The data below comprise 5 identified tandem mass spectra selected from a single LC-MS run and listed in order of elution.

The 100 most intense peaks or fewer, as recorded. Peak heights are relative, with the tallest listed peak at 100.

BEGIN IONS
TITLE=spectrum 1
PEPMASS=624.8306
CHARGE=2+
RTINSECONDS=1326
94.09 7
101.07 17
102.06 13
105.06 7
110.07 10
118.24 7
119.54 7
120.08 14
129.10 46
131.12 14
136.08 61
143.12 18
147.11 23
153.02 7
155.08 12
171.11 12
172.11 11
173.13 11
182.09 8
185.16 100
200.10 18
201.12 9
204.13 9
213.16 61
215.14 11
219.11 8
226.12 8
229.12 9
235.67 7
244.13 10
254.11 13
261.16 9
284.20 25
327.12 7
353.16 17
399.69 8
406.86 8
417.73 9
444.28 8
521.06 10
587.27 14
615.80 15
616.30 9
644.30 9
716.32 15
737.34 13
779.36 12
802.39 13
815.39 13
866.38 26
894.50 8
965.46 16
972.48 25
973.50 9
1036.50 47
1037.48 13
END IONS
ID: IVAVEDM(ox)GTLGK
Posterior probability: 99%
Annotation:
m/z 102.06: E immonium
m/z 129.10: y1-H2O
m/z 147.11: y1
m/z 185.16: a2
m/z 204.13: y2
m/z 213.16: b2
m/z 284.20: b3
m/z 737.34: y7
m/z 802.39: y8-CH4SO
m/z 866.38: y8
m/z 965.46: y9
m/z 1036.50: y10

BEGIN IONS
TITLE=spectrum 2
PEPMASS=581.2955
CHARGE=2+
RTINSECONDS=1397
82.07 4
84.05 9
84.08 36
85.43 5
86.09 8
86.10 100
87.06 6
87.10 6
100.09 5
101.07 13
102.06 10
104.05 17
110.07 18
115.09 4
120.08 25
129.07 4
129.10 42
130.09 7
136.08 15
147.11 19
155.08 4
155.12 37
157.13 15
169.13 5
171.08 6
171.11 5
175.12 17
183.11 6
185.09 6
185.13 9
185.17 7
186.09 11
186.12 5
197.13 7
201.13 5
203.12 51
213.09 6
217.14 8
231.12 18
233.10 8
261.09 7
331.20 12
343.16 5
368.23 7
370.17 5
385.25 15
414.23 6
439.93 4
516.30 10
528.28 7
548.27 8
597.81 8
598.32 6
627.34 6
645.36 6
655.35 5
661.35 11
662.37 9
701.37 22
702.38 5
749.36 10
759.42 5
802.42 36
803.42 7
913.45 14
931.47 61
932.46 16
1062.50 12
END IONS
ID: VMETGQMPIR
Posterior probability: 99%
Annotation:
m/z 84.05: E-H2O immonium
m/z 86.10: L/I immonium
m/z 87.10: L/I immonium iso1
m/z 101.07: Q immonium
m/z 102.06: E immonium
m/z 104.05: M immonium
m/z 175.12: y1
m/z 186.09: int GQ
m/z 203.12: a2
m/z 231.12: b2
m/z 233.10: int ME-CO
m/z 261.09: int ME
m/z 368.23: y3-NH3
m/z 385.25: y3
m/z 516.30: y4
m/z 701.37: y6
m/z 702.38: y6 iso1
m/z 802.42: y7
m/z 931.47: y8
m/z 1062.50: y9

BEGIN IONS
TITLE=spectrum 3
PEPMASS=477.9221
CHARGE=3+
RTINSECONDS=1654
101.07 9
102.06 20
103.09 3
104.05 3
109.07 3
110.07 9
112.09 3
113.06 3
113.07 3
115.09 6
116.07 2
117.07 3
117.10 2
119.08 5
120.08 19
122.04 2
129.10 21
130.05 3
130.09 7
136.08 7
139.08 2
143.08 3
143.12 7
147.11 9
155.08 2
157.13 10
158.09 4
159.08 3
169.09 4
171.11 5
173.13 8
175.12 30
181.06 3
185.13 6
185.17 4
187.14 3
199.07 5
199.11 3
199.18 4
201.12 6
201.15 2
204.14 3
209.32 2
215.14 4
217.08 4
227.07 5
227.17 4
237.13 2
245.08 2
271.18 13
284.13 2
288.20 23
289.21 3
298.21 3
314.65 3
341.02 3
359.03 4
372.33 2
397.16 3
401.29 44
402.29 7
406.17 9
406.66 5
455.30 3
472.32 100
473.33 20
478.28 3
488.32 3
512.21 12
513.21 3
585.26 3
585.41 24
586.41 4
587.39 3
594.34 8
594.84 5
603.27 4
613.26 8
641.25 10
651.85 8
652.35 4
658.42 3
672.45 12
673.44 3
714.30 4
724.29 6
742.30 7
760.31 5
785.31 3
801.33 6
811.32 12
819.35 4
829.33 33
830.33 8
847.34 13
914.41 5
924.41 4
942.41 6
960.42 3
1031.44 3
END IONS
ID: EDERETSLALIR
Posterior probability: 99%
Annotation:
m/z 102.06: a1
m/z 112.09: R-NH3 immonium
m/z 157.13: int LA-CO
m/z 158.09: y1-NH3
m/z 173.13: int SL-CO
m/z 175.12: y1
m/z 185.13: int LA
m/z 199.18: int LI-CO
m/z 201.12: int SL
m/z 201.15: y3++
m/z 217.08: a2
m/z 227.07: b2-H2O
m/z 227.17: int LI
m/z 245.08: b2
m/z 271.18: y2-NH3
m/z 288.20: y2
m/z 289.21: y2 iso1
m/z 298.21: int LAL
m/z 401.29: y3
m/z 402.29: y3 iso1
m/z 455.30: y4-NH3
m/z 472.32: y4
m/z 473.33: y4 iso1
m/z 512.21: b4-H2O
m/z 513.21: b4-H2O iso1
m/z 585.41: y5
m/z 586.41: y5 iso1
m/z 594.34: y10++
m/z 594.84: y10++ iso1
m/z 641.25: b5-H2O
m/z 651.85: y11++
m/z 652.35: y11++ iso1
m/z 672.45: y6
m/z 742.30: b6-H2O
m/z 760.31: b6
m/z 819.35: a7
m/z 829.33: b7-H2O
m/z 847.34: b7
m/z 942.41: b8-H2O
m/z 960.42: b8

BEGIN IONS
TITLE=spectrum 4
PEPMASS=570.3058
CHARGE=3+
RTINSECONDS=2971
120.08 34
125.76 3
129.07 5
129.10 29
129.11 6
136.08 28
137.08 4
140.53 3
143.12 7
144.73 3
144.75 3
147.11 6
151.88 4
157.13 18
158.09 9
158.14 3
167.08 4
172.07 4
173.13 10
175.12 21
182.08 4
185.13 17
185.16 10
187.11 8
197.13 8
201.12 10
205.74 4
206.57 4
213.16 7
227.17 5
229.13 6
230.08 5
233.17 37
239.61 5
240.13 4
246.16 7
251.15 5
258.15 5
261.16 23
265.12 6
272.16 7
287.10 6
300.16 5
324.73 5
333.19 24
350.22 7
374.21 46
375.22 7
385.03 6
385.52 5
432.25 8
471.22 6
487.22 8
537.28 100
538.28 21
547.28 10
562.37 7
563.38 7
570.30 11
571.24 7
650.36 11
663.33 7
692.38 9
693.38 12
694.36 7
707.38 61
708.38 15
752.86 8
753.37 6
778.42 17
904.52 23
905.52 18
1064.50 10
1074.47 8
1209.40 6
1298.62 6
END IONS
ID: FILASLGNDAGIYGAAR
Posterior probability: 99%
Annotation:
m/z 120.08: F immonium
m/z 129.07: int AG
m/z 136.08: Y immonium
m/z 137.08: Y immonium iso1
m/z 157.13: int LA-CO
m/z 158.09: y1-NH3
m/z 158.14: int LA-CO iso1
m/z 172.07: int GN
m/z 173.13: int SL-CO
m/z 175.12: y1
m/z 185.13: int LA
m/z 201.12: int SL
m/z 227.17: int IL
m/z 229.13: y2-NH3
m/z 230.08: int ND
m/z 233.17: a2
m/z 240.13: int SLG-H2O
m/z 246.16: y2
m/z 258.15: int SLG
m/z 261.16: b2
m/z 272.16: int LAS
m/z 287.10: int GND
m/z 300.16: y3-NH3
m/z 374.21: y4
m/z 375.22: y4 iso1
m/z 537.28: y5
m/z 538.28: y5 iso1
m/z 570.30: prec+++
m/z 650.36: y6
m/z 707.38: y7
m/z 708.38: y7 iso1
m/z 778.42: y8
m/z 1064.50: y11

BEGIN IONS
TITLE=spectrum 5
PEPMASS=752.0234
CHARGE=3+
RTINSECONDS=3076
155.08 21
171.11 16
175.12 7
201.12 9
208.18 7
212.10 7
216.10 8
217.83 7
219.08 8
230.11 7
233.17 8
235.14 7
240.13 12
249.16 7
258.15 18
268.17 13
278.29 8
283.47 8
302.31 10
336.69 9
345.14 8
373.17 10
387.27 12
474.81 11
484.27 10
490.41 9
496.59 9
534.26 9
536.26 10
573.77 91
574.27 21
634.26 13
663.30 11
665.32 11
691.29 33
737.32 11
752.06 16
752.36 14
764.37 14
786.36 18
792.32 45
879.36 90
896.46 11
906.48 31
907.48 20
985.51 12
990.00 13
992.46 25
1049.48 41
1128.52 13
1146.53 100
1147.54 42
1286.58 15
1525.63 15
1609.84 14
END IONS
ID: GISM(ox)FLVDAGTPGLSTGNEEDK
Posterior probability: 90%
Annotation:
m/z 155.08: int PG
m/z 171.11: b2
m/z 201.12: int IS
m/z 212.10: int AGT-H2O
m/z 230.11: int AGT
m/z 240.13: b3-H2O
m/z 258.15: b3
m/z 268.17: int PGL
m/z 345.14: int DAGT
m/z 373.17: y3-H2O
m/z 573.77: y11++
m/z 574.27: y11++ iso1
m/z 634.26: y5
m/z 665.32: b6
m/z 691.29: y6
m/z 737.32: y15-NH3++
m/z 786.36: y16-H2O++
m/z 792.32: y7
m/z 879.36: y8
m/z 992.46: y9
m/z 1049.48: y10
m/z 1128.52: y11-H2O
m/z 1146.53: y11
m/z 1286.58: y13-H2O

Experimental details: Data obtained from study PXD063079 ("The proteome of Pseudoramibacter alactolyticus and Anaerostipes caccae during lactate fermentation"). Species listed for the study: Anaerostipes caccae and Pseudoramibacter alactolyticus. Sample details: material: cells; time: mid-exponential phase. enzyme=trypsin. These are HCD spectra acquired on Q Exactive.